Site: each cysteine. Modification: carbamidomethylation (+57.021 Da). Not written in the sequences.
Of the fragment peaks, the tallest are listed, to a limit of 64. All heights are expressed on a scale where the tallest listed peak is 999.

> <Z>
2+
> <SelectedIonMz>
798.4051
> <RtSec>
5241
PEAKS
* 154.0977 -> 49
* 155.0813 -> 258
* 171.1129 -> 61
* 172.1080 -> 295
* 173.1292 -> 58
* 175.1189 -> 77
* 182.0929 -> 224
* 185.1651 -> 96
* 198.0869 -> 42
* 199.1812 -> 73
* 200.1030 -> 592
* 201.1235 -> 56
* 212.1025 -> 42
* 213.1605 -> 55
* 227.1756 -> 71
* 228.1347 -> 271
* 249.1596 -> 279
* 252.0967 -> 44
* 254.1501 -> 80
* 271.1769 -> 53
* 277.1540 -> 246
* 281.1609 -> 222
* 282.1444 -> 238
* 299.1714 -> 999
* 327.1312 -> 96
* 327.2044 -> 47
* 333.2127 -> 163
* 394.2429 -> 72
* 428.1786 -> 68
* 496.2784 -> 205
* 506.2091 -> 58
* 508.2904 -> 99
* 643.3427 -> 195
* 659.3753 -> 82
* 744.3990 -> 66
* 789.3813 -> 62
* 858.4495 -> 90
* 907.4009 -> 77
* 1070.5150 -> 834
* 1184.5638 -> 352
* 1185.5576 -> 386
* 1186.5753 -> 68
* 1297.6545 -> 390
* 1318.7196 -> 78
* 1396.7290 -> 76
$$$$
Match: QAVINPDNTFYSVK [99%]
Molecular formula: C72H110N18O23; Precursor mass error: -2.2 ppm; Explained intensity: 78%; Bond coverage: 9 of 13; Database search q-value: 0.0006; Neutral mass: 1594.796 Da
Peak identities:
333.21,y3
496.28,y4
643.34,y5
744.40,y6
858.45,y7
1070.52,y9
1184.56,y10
1297.65,y11
1396.73,y12
200.10,b2
299.17,b3
182.09,b2-H2O
281.16,b3-H2O
282.14,b3-NH3
394.24,b4-H2O
508.29,b5-H2O
172.11,a2
271.18,a3
171.11,int. AV
185.17,int. VI-CO
212.10,int. NP
213.16,int. VI
228.13,int. IN
327.13,int. NPD
327.20,int. VIN
428.18,int. PDNT
1185.56,y10 isotope

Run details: Protease for the digest: trypsin. Instrument of acquisition: Q Exactive.